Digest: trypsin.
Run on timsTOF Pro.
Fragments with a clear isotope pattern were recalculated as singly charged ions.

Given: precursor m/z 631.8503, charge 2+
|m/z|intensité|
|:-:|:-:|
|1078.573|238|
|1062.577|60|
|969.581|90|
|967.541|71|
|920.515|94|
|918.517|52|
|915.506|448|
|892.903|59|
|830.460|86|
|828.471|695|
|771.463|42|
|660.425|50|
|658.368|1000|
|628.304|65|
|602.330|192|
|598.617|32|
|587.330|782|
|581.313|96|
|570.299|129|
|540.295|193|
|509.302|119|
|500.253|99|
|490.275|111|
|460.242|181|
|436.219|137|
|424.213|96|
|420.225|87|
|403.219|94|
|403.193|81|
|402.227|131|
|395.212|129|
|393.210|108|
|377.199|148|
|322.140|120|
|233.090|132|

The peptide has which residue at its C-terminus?
It is arginine (R).

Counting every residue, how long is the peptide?
It has 12 residues.

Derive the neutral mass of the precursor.
Subtract 1.00728 from the m/z and multiply the result by 2: 1261.686 Da.

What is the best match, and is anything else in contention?
ALYSGIAPAMLR
Conf.: very high

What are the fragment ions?
| m/z | ion |
|---|---|
| 490.275 | y4 |
| 587.330 | y5 |
| 658.368 | y6 |
| 771.463 | y7 |
| 828.471 | y8 |
| 915.506 | y9 |
| 1078.573 | y10 |
| 570.299 | y5-NH3 |

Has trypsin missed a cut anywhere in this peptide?
Count: 0.

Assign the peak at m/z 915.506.
m/z 915.506 corresponds to y9, i.e. the last 9 residues (SGIAPAMLR), charge 1+.

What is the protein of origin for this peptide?
Kidney mitochondrial carrier protein 1 (Slc25a30, Q9CR58), residues 67 to 78.

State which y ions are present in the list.
y4, y5, y6, y7, y8, y9 and y10.